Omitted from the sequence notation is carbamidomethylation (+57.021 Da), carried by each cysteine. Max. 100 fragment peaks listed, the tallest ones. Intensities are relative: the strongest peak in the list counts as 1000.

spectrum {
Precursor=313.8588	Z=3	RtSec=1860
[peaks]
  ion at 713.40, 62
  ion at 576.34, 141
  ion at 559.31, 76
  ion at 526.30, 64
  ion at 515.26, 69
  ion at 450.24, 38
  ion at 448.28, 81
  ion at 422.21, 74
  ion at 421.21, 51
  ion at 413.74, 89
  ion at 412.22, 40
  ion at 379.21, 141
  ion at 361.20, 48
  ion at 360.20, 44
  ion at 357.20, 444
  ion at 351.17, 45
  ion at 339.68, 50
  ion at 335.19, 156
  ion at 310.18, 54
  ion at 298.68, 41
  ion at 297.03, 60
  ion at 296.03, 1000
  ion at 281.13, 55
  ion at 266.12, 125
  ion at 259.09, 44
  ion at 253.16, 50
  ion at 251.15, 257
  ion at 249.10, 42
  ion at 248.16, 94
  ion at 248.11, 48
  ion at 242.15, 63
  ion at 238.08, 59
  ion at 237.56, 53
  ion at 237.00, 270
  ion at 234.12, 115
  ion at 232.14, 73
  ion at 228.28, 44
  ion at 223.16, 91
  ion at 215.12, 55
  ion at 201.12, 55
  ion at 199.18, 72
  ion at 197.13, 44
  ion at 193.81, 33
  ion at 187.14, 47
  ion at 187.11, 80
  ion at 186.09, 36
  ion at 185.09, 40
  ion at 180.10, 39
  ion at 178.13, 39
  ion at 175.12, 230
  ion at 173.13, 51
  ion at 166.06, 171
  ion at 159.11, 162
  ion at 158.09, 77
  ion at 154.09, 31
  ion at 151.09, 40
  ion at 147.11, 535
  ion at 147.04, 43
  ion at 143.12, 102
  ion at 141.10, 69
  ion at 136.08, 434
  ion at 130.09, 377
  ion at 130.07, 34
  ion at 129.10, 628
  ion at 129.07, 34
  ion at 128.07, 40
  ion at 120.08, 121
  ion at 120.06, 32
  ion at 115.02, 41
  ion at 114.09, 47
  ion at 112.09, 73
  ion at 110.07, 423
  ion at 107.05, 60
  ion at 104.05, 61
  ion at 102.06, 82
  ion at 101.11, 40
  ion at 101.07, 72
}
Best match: ILHQISTK (99%)
Chemical formula: C42H74N12O12; Monoisotopic mass: 938.5549 Da; Precursor mass error: -0.4 ppm; Explained intensity: 38%; Bond coverage: 7 of 7; Precursor neutral mass: 938.555 Da
Labelled peaks:
- 101.07: immonium Q
- 101.11: immonium K
- 110.07: immonium H
- 129.10: y1-H2O
- 130.09: y1-NH3
- 147.11: y1
- 199.18: a2
- 248.16: y2
- 335.19: y3
- 357.20: y6(2+)
- 379.21: int. LHQ
- 413.74: y7(2+)
- 448.28: y4
- 559.31: y5-NH3
- 576.34: y5
- 713.40: y6

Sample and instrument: Sample: Bombyx mori. Conditions of this sample: material: whole animal; time: egg, freshly laid (white); stage: egg. Digested with trypsin. The fragmentation method was HCD, and the measurements were made on Orbitrap Exploris 480.